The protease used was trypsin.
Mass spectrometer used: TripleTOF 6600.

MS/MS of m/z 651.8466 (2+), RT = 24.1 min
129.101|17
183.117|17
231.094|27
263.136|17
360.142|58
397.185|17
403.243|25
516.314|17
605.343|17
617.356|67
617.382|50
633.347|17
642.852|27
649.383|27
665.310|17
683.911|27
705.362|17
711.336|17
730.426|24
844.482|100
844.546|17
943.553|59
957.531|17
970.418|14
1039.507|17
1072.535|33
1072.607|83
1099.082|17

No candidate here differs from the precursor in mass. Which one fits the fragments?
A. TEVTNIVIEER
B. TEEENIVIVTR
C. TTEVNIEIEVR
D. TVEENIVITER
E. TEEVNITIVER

TEEVNITIVER, choice E. b and y ions with a match: 2 for A, 4 for B, 2 for C, 3 for D and 9 for E.

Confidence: 99%
Matched peaks:
844.482	y7
1072.607	y9
617.356	y5
943.553	y8
360.142	b3
231.094	b2
642.852	p-H2O++
403.243	y3
730.426	y6
516.314	y4